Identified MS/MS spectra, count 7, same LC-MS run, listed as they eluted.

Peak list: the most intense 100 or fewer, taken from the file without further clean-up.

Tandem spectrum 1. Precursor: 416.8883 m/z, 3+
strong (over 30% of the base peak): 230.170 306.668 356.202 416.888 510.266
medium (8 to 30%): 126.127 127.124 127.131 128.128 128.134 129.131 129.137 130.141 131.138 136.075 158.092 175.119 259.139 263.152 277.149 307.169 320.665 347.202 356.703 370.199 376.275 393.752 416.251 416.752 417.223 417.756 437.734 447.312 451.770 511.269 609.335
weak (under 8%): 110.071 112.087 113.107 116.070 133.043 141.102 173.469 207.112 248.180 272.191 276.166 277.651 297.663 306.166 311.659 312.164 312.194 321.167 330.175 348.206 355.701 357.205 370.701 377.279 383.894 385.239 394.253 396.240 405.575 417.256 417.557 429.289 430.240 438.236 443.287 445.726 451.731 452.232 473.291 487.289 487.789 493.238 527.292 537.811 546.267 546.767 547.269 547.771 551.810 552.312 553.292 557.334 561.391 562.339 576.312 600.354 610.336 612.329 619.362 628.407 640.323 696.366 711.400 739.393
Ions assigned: 110.071 immonium H; 112.087 immonium R-NH3; 126.127 reporter ion; 127.124 reporter ion; 127.131 reporter ion; 128.128 reporter ion; 128.134 reporter ion; 129.131 reporter ion; 129.137 reporter ion; 130.141 reporter ion; 131.138 reporter ion; 136.075 immonium Y; 158.092 y1-NH3; 175.119 y1; 230.170 intact tag; 259.139 y2-NH3; 276.166 y2; 277.149 b2²⁺; 277.651 b2²⁺ 13C; 311.659 b3-H2O²⁺; 320.665 b3²⁺; 321.167 b3²⁺ 13C; 330.175 y3-NH3; 347.202 y3; 348.206 y3 13C; 370.199 b4²⁺; 370.701 b4²⁺ 13C; 416.888 precursor³⁺; 417.223 precursor³⁺ 13C; 417.557 precursor³⁺ 13C2; 445.726 y7²⁺; 451.731 b5²⁺; 452.232 b5²⁺ 13C; 493.238 y4-NH3; 510.266 y4; 511.269 y4 13C; 553.292 b2; 609.335 y5; 610.336 y5 13C; 612.329 a3; 640.323 b3; 696.366 y6; 711.400 a4; 739.393 b4
Likeliest peptide: [+229.1629]-EH[+57.0215]SVYATR (90%)

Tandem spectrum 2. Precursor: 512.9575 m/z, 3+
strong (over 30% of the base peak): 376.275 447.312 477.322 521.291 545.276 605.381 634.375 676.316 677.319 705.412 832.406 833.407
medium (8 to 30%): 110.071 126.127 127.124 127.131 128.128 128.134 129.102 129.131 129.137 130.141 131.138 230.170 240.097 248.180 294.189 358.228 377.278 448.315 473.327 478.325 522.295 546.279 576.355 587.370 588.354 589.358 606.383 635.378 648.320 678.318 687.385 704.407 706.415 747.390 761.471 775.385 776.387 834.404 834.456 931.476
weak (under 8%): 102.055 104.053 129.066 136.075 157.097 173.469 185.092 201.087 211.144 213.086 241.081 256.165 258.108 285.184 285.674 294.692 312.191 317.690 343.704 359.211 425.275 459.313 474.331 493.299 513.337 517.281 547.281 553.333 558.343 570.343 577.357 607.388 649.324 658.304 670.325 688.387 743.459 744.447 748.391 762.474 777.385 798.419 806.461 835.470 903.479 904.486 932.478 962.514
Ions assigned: 102.055 immonium E; 104.053 immonium M; 126.127 reporter ion; 127.124 reporter ion; 127.131 reporter ion; 128.128 reporter ion; 128.134 reporter ion; 129.102 int VG-CO; 129.131 reporter ion; 129.137 reporter ion; 130.141 reporter ion; 131.138 reporter ion; 157.097 int VG; 230.170 intact tag; 256.165 int VGV; 294.189 y3-H2O²⁺; 294.692 y3-H2O²⁺ 13C; 359.211 b1; 376.275 y1; 377.278 y1 13C; 459.313 y2-H2O; 477.322 y2; 478.325 y2 13C; 517.281 a3; 545.276 b3; 546.279 b3 13C; 547.281 b3 13C2; 587.370 y3-H2O; 588.354 y3-NH3; 589.358 y3-NH3 13C; 605.381 y3; 606.383 y3 13C; 607.388 y3 13C2; 648.320 a4; 649.324 a4 13C; 658.304 b4-H2O; 676.316 b4; 677.319 b4 13C; 678.318 b4 13C2; 743.459 y5-H2O; 744.447 y5-NH3; 747.390 a5; 748.391 a5 13C; 761.471 y5; 762.474 y5 13C; 775.385 b5; 776.387 b5 13C; 777.385 b5 13C2; 832.406 b6; 833.407 b6 13C; 834.404 b6 13C2; 903.479 a7; 904.486 a7 13C; 931.476 b7; 932.478 b7 13C
Likeliest peptide: [+229.1629]-EGEMVGVQTK[+229.1629] via the M+1 peak (99%)

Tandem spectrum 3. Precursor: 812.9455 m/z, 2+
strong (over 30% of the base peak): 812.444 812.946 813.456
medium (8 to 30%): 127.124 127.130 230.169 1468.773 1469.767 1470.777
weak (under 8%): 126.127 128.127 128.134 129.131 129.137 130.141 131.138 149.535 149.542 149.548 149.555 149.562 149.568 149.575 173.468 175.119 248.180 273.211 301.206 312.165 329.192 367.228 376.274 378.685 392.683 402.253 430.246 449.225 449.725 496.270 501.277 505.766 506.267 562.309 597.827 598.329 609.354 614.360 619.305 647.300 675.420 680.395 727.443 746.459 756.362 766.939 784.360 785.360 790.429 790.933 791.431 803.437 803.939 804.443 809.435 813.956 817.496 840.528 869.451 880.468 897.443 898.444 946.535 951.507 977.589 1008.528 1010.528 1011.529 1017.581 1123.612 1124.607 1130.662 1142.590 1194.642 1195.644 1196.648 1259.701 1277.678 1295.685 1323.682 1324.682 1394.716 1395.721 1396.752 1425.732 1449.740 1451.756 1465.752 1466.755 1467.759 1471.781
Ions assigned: 126.127 reporter ion; 127.124 reporter ion; 127.130 reporter ion; 128.127 reporter ion; 128.134 reporter ion; 129.131 reporter ion; 129.137 reporter ion; 130.141 reporter ion; 131.138 reporter ion; 175.119 y1; 230.169 intact tag; 273.211 a1; 301.206 b1; 312.165 y3-NH3; 329.192 y3; 402.253 a2; 430.246 b2; 449.225 b6²⁺; 449.725 b6²⁺ 13C; 501.277 y5; 505.766 b7²⁺; 506.267 b7²⁺ 13C; 562.309 b8²⁺; 597.827 b9²⁺; 598.329 b9²⁺ 13C; 614.360 y6; 619.305 a4; 647.300 b4; 727.443 y7; 756.362 a5; 784.360 b5; 785.360 b5 13C; 803.437 precursor-H2O²⁺; 803.939 precursor-H2O²⁺ 13C; 804.443 precursor-H2O²⁺ 13C2; 812.444 precursor²⁺; 812.946 precursor²⁺ 13C; 840.528 y8; 869.451 a6; 897.443 b6; 898.444 b6 13C; 977.589 y9; 1010.528 b7; 1011.529 b7 13C; 1123.612 b8; 1124.607 b8 13C; 1194.642 b9; 1195.644 b9 13C; 1196.648 b9 13C2; 1277.678 b10-H2O; 1295.685 b10; 1323.682 y12; 1324.682 y12 13C
Likeliest peptide: [+229.1629]-AEGC[+57.0215]HLLIATPGR via the M+1 peak (99%)

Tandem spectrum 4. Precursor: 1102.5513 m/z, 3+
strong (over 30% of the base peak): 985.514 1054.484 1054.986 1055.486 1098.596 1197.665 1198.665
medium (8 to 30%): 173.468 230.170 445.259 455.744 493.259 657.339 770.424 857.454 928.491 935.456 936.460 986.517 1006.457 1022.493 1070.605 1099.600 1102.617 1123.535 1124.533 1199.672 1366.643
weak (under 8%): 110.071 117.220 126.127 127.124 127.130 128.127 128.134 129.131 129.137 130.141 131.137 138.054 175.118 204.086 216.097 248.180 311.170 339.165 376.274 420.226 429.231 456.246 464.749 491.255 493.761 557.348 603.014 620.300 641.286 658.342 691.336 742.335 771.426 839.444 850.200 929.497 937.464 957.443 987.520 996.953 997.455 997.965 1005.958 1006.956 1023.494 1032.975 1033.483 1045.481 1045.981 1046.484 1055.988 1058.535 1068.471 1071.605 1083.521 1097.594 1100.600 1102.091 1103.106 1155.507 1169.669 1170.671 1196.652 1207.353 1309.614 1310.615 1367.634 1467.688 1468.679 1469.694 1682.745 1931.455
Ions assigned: 126.127 reporter ion; 127.124 reporter ion; 127.130 reporter ion; 128.127 reporter ion; 128.134 reporter ion; 129.131 reporter ion; 129.137 reporter ion; 130.141 reporter ion; 131.137 reporter ion; 175.118 y1; 216.097 int SQ; 230.170 intact tag; 339.165 int PPGS; 445.259 b2; 491.255 y4; 620.300 y5; 657.339 b4; 658.342 b4 13C; 691.336 y6; 770.424 b5; 771.426 b5 13C; 839.444 b6-H2O; 857.454 b6; 928.491 b7; 929.497 b7 13C; 935.456 y8; 936.460 y8 13C; 937.464 y8 13C2; 985.514 b8; 986.517 b8 13C; 987.520 b8 13C2; 996.953 y19-H2O²⁺; 997.455 y19-H2O²⁺ 13C; 997.965 y19-H2O²⁺ 13C2; 1005.958 y19²⁺; 1006.457 y19²⁺ 13C; 1006.956 y19²⁺ 13C2; 1022.493 y9; 1023.494 y9 13C; 1045.481 y20-H2O²⁺; 1045.981 y20-H2O²⁺ 13C; 1046.484 y20-H2O²⁺ 13C2; 1054.484 y20²⁺; 1054.986 y20²⁺ 13C; 1055.486 y20²⁺ 13C2; 1055.988 y20²⁺ 13C3; 1070.605 a9; 1071.605 a9 13C; 1098.596 b9; 1099.600 b9 13C; 1100.600 b9 13C2; 1123.535 y10; 1124.533 y10 13C; 1169.669 a10; 1170.671 a10 13C; 1197.665 b10; 1198.665 b10 13C; 1199.672 b10 13C2; 1309.614 y11; 1310.615 y11 13C; 1366.643 y12; 1467.688 y13
Likeliest peptide: [+229.1629]-NTPDLSAGLVPPGSSSQTGWTSPFAEQTSR via the M+1 peak (99%)

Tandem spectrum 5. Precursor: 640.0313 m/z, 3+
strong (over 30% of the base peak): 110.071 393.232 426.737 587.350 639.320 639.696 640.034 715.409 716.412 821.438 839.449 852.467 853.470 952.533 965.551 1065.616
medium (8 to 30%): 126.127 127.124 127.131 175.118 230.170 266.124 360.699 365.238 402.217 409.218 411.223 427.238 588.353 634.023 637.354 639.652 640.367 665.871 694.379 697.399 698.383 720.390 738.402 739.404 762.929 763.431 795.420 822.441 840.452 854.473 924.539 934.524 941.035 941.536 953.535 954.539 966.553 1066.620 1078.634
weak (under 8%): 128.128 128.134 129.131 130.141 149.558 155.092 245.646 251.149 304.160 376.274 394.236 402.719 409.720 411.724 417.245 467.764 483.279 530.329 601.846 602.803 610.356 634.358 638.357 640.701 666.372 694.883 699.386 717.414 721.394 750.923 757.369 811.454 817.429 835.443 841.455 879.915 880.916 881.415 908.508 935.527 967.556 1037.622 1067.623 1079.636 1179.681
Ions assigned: 110.071 immonium H; 126.127 reporter ion; 127.124 reporter ion; 127.131 reporter ion; 128.128 reporter ion; 128.134 reporter ion; 129.131 reporter ion; 130.141 reporter ion; 175.118 y1; 230.170 intact tag; 251.149 int LH; 266.124 int HQ; 304.160 y2; 365.238 a1; 393.232 b1; 394.236 b1 13C; 417.245 y3; 426.737 y7²⁺; 427.238 y7²⁺ 13C; 483.279 y8²⁺; 530.329 y4; 587.350 y5; 588.353 y5 13C; 601.846 b8²⁺; 634.023 precursor-NH3³⁺; 634.358 precursor-NH3³⁺ 13C; 637.354 b3; 638.357 b3 13C; 639.696 precursor³⁺; 640.034 precursor³⁺ 13C; 640.367 precursor³⁺ 13C2; 640.701 precursor³⁺ 13C3; 665.871 b9²⁺; 666.372 b9²⁺ 13C; 694.379 b10²⁺; 694.883 b10²⁺ 13C; 697.399 y6-H2O; 698.383 y6-NH3; 699.386 y6-NH3 13C; 715.409 y6; 716.412 y6 13C; 717.414 y6 13C2; 720.390 b4-H2O; 721.394 b4-H2O 13C; 738.402 b4; 739.404 b4 13C; 750.923 b11²⁺; 762.929 y13²⁺; 763.431 y13²⁺ 13C; 811.454 a5; 821.438 b5-H2O; 822.441 b5-H2O 13C; 835.443 y7-NH3; 839.449 b5; 840.452 b5 13C; 841.455 b5 13C2; 852.467 y7; 853.470 y7 13C; 854.473 y7 13C2; 924.539 a6; 934.524 b6-H2O; 935.527 b6-H2O 13C; 952.533 b6; 953.535 b6 13C; 954.539 b6 13C2; 965.551 y8; 966.553 y8 13C; 967.556 y8 13C2; 1037.622 a7; 1065.616 b7; 1066.620 b7 13C; 1067.623 b7 13C2; 1078.634 y9; 1079.636 y9 13C; 1179.681 y10
Likeliest peptide: [+229.1629]-YPFTTLLHQGLIER via the M+1 peak (99%)

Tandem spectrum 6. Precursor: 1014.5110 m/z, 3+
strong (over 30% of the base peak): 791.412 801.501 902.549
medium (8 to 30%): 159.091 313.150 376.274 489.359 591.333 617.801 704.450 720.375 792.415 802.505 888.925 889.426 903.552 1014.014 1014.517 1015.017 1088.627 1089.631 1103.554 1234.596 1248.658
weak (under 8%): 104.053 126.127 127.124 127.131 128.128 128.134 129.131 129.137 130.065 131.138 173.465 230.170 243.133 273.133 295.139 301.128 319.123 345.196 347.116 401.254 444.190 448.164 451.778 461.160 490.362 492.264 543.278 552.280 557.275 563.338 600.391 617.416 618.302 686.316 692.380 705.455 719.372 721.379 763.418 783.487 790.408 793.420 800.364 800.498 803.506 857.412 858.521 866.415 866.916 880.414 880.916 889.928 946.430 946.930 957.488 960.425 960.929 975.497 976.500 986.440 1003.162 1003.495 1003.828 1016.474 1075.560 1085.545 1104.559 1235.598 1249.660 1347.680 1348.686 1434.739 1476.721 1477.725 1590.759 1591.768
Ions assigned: 104.053 immonium M; 126.127 reporter ion; 127.124 reporter ion; 127.131 reporter ion; 128.128 reporter ion; 128.134 reporter ion; 129.131 reporter ion; 129.137 reporter ion; 131.138 reporter ion; 159.091 immonium W; 230.170 intact tag; 243.133 int LE; 295.139 int PSQ-H2O; 313.150 int PSQ; 319.123 int C[+57.0215]W-CO; 345.196 b1; 347.116 int C[+57.0215]W; 376.274 y1; 401.254 y5²⁺; 444.190 int PSQM; 448.164 int C[+57.0215]WT; 451.778 y6²⁺; 489.359 y2; 490.362 y2 13C; 492.264 b2; 557.275 int PSQML; 563.338 a3; 591.333 b3; 600.391 y3-NH3; 617.416 y3; 686.316 int PSQMLE; 692.380 a4; 704.450 y4; 705.455 y4 13C; 720.375 b4; 721.379 b4 13C; 763.418 a5; 783.487 y5-H2O; 791.412 b5; 792.415 b5 13C; 793.420 b5 13C2; 801.501 y5; 802.505 y5 13C; 803.506 y5 13C2; 902.549 y6; 903.552 y6 13C; 957.488 b7-H2O; 975.497 b7; 976.500 b7 13C; 1075.560 a8; 1085.545 b8-H2O; 1088.627 y7; 1089.631 y7 13C; 1103.554 b8; 1104.559 b8 13C; 1234.596 b9; 1235.598 b9 13C; 1248.658 y8; 1249.660 y8 13C; 1347.680 b10; 1348.686 b10 13C; 1476.721 b11; 1477.725 b11 13C; 1590.759 b12; 1591.768 b12 13C
Likeliest peptide: [+229.1629]-DFVEAPSQMLENW[+15.9949]C[+57.0215]WTPSQLK[+229.1629] via the M+1 peak (90%)

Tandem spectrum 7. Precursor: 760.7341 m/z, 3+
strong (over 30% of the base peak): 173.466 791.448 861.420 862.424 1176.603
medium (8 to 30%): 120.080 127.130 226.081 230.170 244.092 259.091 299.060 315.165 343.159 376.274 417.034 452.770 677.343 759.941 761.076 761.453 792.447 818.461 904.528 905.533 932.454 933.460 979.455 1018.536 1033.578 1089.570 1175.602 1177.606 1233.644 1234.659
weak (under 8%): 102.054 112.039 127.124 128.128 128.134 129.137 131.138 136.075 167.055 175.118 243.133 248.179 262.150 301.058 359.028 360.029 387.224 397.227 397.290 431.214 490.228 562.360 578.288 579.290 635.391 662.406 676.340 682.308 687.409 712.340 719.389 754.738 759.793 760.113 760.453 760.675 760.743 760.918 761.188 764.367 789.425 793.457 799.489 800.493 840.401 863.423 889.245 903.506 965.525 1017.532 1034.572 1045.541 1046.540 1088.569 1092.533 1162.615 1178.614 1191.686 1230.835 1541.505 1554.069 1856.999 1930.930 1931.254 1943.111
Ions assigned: 102.054 immonium E; 120.080 immonium F; 127.124 reporter ion; 127.130 reporter ion; 128.128 reporter ion; 128.134 reporter ion; 129.137 reporter ion; 131.138 reporter ion; 175.118 y1; 230.170 intact tag; 431.214 y8²⁺; 490.228 y5-NH3; 578.288 y6; 579.290 y6 13C; 662.406 b4; 764.367 y7; 791.448 b5; 792.447 b5 13C; 793.457 b5 13C2; 861.420 y8; 862.424 y8 13C; 863.423 y8 13C2; 904.528 b6; 905.533 b6 13C; 932.454 y9; 933.460 y9 13C; 1033.578 b7; 1045.541 y10; 1046.540 y10 13C; 1162.615 b8; 1233.644 b9
Likeliest peptide: [+229.1629]-ALFTEIEEALAPWASSSAR via the M+2 peak (99%)

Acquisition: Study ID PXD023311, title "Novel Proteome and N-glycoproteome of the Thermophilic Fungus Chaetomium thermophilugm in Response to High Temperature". The sample is from Thermochaetoides thermophila. Experimental condition: strain: CGMCC 3.17990; material: mycelium; medium: CCM medium; time: 3 days growth; temperature: 30, 50 and 55 °C mixed in one TMT set; fraction: 10. enzyme=trypsin. How were the spectra acquired? On Q Exactive Plus, using HCD.